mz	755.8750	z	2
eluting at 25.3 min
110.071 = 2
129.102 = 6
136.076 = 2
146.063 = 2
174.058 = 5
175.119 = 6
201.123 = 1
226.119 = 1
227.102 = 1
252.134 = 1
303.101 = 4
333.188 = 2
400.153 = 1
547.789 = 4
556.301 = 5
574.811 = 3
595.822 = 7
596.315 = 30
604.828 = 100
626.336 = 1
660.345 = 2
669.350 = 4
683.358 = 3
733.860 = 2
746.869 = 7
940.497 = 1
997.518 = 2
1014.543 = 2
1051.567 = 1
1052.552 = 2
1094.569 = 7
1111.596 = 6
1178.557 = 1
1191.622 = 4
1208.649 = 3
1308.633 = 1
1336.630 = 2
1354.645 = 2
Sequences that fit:
- (ac)-MEPPGGSLGPGRGTR (90%)
Mods: acetylation on the N-terminus; Matched intensity: 91%; Bonds covered: 6 of 14; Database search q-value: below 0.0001; Protein match: Protein diaphanous homolog 1 (DIAPH1, O60610)
Fragment annotation: {"y_13++": 604.828, "y_13-NH3++": 596.315, "p-H2O++": 746.869, "y_12-NH3+": 1094.569, "y_13-H2O++": 595.822, "y_1+": 175.119, "y_12+": 1111.596, "y_12++": 556.301, "b_1+": 174.058, "y_13-NH3+": 1191.622, "b_2+": 303.101, "y_12-NH3++": 547.789, "y_14++": 669.350, "y_13+": 1208.649, "y_7-NH3+": 683.358, "y_3+": 333.188, "y_14-H2O++": 660.345, "a_1+": 146.063, "b_14+": 1336.630, "y_11-NH3+": 997.518, "y_11+": 1014.543, "b_12+": 1178.557, "internal SL": 201.123, "internal PPG": 252.134, "y_6-NH3+": 626.336, "b_3+": 400.153, "y_10-NH3+": 940.497, "a_14+": 1308.633, "internal EP": 227.102}

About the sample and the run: Sample from Homo sapiens. The sample was digested using trypsin. The experiment used HCD for fragmentation.